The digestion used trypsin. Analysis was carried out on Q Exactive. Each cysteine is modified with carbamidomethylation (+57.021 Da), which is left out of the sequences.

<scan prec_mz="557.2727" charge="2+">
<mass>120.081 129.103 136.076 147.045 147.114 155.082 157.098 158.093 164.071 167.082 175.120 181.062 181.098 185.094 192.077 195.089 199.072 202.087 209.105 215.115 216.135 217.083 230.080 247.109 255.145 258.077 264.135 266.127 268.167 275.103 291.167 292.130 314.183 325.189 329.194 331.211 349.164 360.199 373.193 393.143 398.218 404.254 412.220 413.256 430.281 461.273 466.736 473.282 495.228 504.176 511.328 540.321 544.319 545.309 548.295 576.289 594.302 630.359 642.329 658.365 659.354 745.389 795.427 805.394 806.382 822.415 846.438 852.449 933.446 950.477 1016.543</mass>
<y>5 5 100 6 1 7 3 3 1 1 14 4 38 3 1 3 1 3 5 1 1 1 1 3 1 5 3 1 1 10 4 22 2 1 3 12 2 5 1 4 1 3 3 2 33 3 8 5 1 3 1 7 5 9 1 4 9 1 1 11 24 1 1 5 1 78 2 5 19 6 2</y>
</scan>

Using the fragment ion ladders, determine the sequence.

The precursor's neutral mass is 1112.531 Da, given m/z 557.2727 and charge 2+.

y fragments, read from the C-terminus, starting with one water and one proton (19.018):
y1 175.120: +156.102 = R
y? 331.211: +156.091 = a gap that fits R, or G + V (order open)
y? 430.281: +99.070 = V
y? 545.309: +115.028 = D
y? 659.354: +114.045 = N
y? 822.415: +163.061 = Y
y? 950.477: +128.062 = Q
Subtract the last y ion from the whole peptide (MH+): 163.06 = Y

What the steps support is YQYNDV<gap 156.091>R; they leave the rest open.

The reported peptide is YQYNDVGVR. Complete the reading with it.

Gap 156.091 -> GV (156.090)
Peptide mass: 1112.525 Da (calculated).

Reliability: 0.99
Peak labels:
175.120 → y1 +R
331.211 → y3 +GV
430.281 → y4 +V
545.309 → y5 +D
659.354 → y6 +N
822.415 → y7 +Y
950.477 → y8 +Q
292.130 → b2 +YQ
158.093 → y1-17
314.183 → y3-17
413.256 → y4-17
642.329 → y6-17
805.394 → y7-17
933.446 → y8-17
466.736 → y8-18^2+
275.103 → b2-17
264.135 → a2
129.103 → VG-28 internal
157.098 → VG internal
230.080 → ND internal
393.143 → YND internal
136.076 → imm(Y)